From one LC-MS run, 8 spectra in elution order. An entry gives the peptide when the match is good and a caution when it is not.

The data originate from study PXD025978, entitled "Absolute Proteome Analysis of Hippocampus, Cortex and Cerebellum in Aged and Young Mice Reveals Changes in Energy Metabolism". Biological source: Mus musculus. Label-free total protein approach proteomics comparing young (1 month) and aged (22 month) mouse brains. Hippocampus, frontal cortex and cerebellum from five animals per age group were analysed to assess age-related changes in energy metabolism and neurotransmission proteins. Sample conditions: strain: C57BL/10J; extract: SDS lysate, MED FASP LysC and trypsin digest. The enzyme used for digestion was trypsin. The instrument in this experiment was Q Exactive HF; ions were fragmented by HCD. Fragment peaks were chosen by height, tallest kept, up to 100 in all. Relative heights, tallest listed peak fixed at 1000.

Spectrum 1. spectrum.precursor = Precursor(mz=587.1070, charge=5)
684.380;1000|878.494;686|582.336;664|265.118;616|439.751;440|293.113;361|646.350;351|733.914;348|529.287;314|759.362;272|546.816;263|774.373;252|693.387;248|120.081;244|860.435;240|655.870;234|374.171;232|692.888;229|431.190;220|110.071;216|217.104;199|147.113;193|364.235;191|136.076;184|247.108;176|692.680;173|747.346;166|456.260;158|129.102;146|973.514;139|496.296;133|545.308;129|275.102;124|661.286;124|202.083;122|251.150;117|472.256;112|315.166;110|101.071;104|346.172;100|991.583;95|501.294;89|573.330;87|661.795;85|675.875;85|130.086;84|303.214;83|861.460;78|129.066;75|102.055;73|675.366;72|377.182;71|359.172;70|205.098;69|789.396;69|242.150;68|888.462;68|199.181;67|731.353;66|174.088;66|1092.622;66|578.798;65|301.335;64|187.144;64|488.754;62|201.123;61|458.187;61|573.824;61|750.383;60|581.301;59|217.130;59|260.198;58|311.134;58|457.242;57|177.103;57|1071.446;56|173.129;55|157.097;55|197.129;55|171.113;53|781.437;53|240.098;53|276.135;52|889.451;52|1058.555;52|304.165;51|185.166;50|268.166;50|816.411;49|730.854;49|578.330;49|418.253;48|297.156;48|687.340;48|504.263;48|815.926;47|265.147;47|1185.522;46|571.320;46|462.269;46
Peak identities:
m/z 147.113: y1 +K
m/z 545.308: y5
m/z 646.350: y6 +T
m/z 692.888: y12++
m/z 364.235: b3 +LLH
m/z 774.373: b15++
m/z 692.680: b19+++
m/z 129.102: y1-H2O
m/z 130.086: y1-NH3
m/z 201.123: y2-NH3
m/z 456.260: y4-H2O
m/z 457.242: y4-NH3
m/z 315.166: y6-NH3++
m/z 684.380: y12-NH3++
m/z 199.181: a2
m/z 458.187: internal-PASSD
m/z 529.287: internal-PRFQ
m/z 101.071: imm. Q
m/z 110.071: imm. H
m/z 120.081: imm. F
m/z 693.387: y12++ iso1
Putative peptide: LLHLSSSTNHPASSDPRFQPLTAQQAK (confidence 60%)

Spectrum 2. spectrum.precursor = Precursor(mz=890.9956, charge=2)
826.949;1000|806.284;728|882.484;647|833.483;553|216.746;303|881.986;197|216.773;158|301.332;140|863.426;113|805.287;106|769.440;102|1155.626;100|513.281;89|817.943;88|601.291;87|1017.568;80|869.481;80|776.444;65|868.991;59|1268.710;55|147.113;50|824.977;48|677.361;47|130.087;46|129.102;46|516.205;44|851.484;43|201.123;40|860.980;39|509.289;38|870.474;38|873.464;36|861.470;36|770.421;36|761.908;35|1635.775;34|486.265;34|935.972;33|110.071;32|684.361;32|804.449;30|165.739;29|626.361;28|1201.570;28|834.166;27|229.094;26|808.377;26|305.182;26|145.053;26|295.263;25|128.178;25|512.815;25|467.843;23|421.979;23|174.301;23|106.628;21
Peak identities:
m/z 147.113: y1 +K
m/z 677.361: y7
m/z 1155.626: y12
m/z 1268.710: y13 +L
m/z 513.281: b5
m/z 626.361: b6 +L
m/z 851.484: b9 +PAG
m/z 817.943: b17++
m/z 129.102: y1-H2O
m/z 130.087: y1-NH3
m/z 824.977: y17-NH3++
m/z 776.444: b8-H2O
m/z 201.123: a2
m/z 881.986: parent-H2O++
m/z 882.484: parent-NH3++
Putative peptide: DLAGRLPAGPRGMGTALK (confidence 90%)

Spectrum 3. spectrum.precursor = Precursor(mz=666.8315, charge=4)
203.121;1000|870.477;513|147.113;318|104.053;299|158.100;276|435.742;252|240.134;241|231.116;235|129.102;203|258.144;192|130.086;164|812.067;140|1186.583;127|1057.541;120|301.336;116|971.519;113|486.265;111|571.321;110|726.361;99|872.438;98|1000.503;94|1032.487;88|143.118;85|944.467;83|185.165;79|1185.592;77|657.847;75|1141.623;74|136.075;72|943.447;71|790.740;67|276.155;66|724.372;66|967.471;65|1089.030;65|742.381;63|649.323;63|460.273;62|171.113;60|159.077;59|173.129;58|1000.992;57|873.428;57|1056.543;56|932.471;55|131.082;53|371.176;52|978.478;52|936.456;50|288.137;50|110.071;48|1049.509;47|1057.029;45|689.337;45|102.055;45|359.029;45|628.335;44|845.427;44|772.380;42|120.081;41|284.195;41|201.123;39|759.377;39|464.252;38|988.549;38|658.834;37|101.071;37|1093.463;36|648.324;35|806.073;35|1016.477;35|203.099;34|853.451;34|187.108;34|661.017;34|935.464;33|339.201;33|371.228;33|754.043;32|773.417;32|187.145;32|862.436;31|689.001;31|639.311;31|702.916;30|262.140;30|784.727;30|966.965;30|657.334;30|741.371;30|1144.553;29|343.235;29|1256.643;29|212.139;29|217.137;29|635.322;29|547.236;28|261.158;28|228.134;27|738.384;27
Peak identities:
m/z 147.113: y1 +K
m/z 262.140: y2 +D
m/z 773.417: y6
m/z 870.477: y7 +P
m/z 435.742: y7++
m/z 971.519: y8 +T
m/z 486.265: y8++
m/z 1141.623: y10 +GL
m/z 571.321: y10++
m/z 1256.643: y11 +D
m/z 966.965: y16++
m/z 1032.487: y17++ +M
m/z 1089.030: y18++ +I
m/z 726.361: y18+++
m/z 759.377: y19+++ +V
m/z 812.067: y21+++ +GT
m/z 231.116: b2 +MV
m/z 288.137: b3 +G
m/z 129.102: y1-H2O
m/z 130.086: y1-NH3
m/z 628.335: y5-NH3
m/z 853.451: y7-NH3
m/z 741.371: y13-NH3++
m/z 1057.029: y18-CH4SO++
m/z 371.176: b4-H2O
m/z 203.121: a2
m/z 131.082: internal-GT-CO
m/z 143.118: internal-GL-CO
m/z 159.077: internal-GT
m/z 171.113: internal-GL
m/z 173.129: internal-TV-CO
m/z 201.123: internal-TV
m/z 240.134: internal-VGT-H2O
m/z 258.144: internal-VGT
m/z 371.228: internal-GTVI
m/z 724.372: internal-PQQRVD
m/z 101.071: imm. Q
m/z 104.053: imm. M
m/z 967.471: y16++ iso1
Putative peptide: MVGTVIMMRM[Oxidation]NQDGLTPQQRVDK (confidence 45%) or MVGTVIMM[Oxidation]RMNQDGLTPQQRVDK (confidence 45%) or MVGTVIM[Oxidation]MRMNQDGLTPQQRVDK (confidence 10%)
The peaks do not settle the modification site.

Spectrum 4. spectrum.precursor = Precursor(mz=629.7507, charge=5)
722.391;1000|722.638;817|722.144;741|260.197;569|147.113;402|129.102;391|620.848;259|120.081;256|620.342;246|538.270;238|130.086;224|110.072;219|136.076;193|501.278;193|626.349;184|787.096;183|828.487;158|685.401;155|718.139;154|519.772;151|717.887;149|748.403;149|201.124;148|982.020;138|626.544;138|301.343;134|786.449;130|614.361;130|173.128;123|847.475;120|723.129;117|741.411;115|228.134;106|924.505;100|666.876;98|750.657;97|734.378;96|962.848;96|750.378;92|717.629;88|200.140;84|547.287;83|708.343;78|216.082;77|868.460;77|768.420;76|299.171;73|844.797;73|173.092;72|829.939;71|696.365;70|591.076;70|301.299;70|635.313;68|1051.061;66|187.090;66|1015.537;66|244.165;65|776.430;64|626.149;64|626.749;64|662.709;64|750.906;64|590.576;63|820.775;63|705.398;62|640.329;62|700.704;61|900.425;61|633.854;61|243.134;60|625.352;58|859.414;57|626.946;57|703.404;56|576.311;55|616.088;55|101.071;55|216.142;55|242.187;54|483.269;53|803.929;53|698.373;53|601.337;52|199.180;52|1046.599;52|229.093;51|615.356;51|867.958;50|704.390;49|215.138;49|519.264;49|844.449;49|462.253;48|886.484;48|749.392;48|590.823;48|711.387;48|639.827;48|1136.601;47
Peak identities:
m/z 147.113: y1 +K
m/z 260.197: y2 +L
m/z 698.373: y6
m/z 741.411: y20+++
m/z 787.096: y21+++ +H
m/z 820.775: y22+++ +T
m/z 844.449: y23+++ +A
m/z 501.278: b5
m/z 614.361: b6 +I
m/z 685.401: b7 +A
m/z 786.449: b8 +T
m/z 462.253: b9++ +H
m/z 519.772: b10++ +D
m/z 576.311: b11++ +L
m/z 640.329: b12++ +Q
m/z 662.709: b19+++
m/z 129.102: y1-H2O
m/z 130.086: y1-NH3
m/z 242.187: y2-H2O
m/z 483.269: b5-H2O
m/z 299.171: b6-NH3++
m/z 626.149: parent-H2O^5
m/z 626.349: parent-NH3^5
m/z 101.071: imm. Q
m/z 110.072: imm. H
m/z 136.076: imm. Y
Putative peptide: RTAATIATHDLQAVRGPLLYAARPPEDLK (confidence 90%)

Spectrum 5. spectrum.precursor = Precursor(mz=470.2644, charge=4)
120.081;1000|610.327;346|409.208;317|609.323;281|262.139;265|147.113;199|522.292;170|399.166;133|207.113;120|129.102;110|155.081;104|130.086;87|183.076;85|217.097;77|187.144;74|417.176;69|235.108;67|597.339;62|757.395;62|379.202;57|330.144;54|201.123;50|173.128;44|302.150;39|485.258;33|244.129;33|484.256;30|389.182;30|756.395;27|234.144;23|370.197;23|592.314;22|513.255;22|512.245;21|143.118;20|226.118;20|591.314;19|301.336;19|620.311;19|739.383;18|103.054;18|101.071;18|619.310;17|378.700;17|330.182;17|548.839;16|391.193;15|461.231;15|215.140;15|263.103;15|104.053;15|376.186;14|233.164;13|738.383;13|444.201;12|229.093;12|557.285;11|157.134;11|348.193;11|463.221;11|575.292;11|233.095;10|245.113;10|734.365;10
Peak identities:
m/z 147.113: y1 +K
m/z 444.201: y4 +HCG
m/z 557.285: y5 +L
m/z 129.102: y1-H2O
m/z 130.086: y1-NH3
m/z 143.118: a2
m/z 101.071: imm. Q
Putative peptide: VAQRIAQLQEALLHCGK (confidence 60%)

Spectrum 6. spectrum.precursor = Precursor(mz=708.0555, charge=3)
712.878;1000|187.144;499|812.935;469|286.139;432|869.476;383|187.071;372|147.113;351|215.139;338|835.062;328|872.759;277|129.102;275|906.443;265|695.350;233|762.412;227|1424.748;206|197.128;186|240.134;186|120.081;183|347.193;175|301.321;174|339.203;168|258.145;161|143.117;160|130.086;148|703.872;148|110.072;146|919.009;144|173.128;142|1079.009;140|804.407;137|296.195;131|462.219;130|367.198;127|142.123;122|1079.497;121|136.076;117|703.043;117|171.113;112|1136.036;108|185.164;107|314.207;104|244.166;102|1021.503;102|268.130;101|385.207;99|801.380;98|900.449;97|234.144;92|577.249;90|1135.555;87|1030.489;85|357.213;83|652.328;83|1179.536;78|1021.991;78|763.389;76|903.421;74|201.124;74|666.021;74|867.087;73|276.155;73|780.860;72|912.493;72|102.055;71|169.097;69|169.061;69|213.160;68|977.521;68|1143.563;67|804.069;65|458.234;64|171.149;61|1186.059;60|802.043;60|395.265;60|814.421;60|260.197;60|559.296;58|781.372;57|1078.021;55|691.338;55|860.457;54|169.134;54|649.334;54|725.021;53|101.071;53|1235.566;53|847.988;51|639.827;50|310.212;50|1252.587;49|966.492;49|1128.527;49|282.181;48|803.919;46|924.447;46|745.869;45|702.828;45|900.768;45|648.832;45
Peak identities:
m/z 147.113: y1 +K
m/z 234.144: y2 +S
m/z 458.234: y4 +SH
m/z 814.421: y7 +RAE
m/z 1030.489: y9 +SE
m/z 1143.563: y10 +I
m/z 1424.748: y13 +PAI
m/z 712.878: y13++
m/z 762.412: y14++ +V
m/z 812.935: y15++ +T
m/z 869.476: y16++ +I
m/z 919.009: y17++ +V
m/z 187.071: b2 +EG
m/z 286.139: b3 +V
m/z 385.207: b4 +V
m/z 129.102: y1-H2O
m/z 130.086: y1-NH3
m/z 703.872: y13-H2O++
m/z 169.061: b2-H2O
m/z 268.130: b3-H2O
m/z 367.198: b4-H2O
m/z 102.055: a1
m/z 258.145: a3
m/z 357.213: a4
m/z 282.181: internal-PAI
m/z 296.195: internal-VIT-H2O
m/z 314.207: internal-VIT
m/z 395.265: internal-PAII
m/z 110.072: imm. H
Putative peptide: EGVVITVPAIISERAESHSK (confidence 99%)

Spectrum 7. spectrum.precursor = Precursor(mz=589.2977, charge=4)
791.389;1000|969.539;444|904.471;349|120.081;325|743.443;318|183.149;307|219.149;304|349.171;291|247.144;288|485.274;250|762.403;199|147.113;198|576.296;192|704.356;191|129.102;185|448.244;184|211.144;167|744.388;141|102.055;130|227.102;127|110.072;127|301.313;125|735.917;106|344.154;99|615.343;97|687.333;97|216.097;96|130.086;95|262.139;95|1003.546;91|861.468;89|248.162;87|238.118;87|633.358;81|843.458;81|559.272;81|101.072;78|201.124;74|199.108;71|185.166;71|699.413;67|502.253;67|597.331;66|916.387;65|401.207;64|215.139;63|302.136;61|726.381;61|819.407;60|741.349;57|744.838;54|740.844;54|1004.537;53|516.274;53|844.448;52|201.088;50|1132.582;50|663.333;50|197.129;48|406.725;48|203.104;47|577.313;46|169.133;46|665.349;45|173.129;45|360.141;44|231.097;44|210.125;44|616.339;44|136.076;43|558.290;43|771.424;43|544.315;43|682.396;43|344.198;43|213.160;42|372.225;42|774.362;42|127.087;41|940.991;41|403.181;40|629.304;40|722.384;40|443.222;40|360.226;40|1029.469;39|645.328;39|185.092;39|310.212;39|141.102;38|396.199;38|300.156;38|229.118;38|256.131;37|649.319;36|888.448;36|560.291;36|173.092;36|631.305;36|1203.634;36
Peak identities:
m/z 147.113: y1 +K
m/z 262.139: y2 +D
m/z 916.387: y8
m/z 1029.469: y9 +I
m/z 629.304: y11++ +EV
m/z 699.413: b6
m/z 560.291: b15+++
m/z 129.102: y1-H2O
m/z 130.086: y1-NH3
m/z 302.136: y3-NH3
m/z 682.396: b6-NH3
m/z 762.403: b14-H2O++
m/z 102.055: imm. E
m/z 110.072: imm. H
m/z 120.081: imm. F
Putative peptide: KFPVLNPATEEVICHVEEGDK (confidence 90%)
Likely co-fragmented peptide: VFLTTAEVISQQVSDK [z=3] - b2 247.144, y3 349.171, b3 360.226, y4 448.244, y5 576.296, b6 633.358, y6 704.356, y7 791.389, b8 861.468, y8 904.471, y9 1003.546, y10 1132.582

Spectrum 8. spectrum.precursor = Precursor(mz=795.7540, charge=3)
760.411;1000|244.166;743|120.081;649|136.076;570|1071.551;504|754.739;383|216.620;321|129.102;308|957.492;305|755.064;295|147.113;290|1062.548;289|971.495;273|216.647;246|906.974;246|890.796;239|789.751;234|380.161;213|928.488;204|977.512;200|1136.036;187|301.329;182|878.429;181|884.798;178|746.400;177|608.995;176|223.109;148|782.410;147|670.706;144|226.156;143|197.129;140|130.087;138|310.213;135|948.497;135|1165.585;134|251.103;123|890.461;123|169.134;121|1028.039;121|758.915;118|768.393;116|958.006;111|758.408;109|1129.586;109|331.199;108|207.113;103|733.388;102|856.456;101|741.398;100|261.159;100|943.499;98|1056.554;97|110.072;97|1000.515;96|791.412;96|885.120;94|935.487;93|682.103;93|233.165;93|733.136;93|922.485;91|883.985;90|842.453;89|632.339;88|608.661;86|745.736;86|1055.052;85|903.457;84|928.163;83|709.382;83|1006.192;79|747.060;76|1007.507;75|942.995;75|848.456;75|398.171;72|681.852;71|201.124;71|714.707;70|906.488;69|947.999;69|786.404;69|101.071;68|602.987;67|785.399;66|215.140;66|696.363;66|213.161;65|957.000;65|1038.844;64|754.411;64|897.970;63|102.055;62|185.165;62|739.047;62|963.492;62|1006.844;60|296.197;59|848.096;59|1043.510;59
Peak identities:
m/z 147.113: y1 +K
m/z 244.166: y2 +P
m/z 331.199: y3 +S
m/z 785.399: y7
m/z 670.706: y17+++
m/z 741.398: y19+++ +PD
m/z 906.974: b15++
m/z 971.495: b16++ +E
m/z 1028.039: b17++ +L
m/z 1071.551: b18++ +S
m/z 129.102: y1-H2O
m/z 130.087: y1-NH3
m/z 226.156: y2-H2O
m/z 897.970: b15-H2O++
m/z 1062.548: b18-H2O++
m/z 789.751: parent-H2O+++
m/z 101.071: imm. Q
m/z 102.055: imm. E
m/z 120.081: imm. F
m/z 136.076: imm. Y
Putative peptide: YPDNLLRPFSRLQPDELSPK (confidence 90%)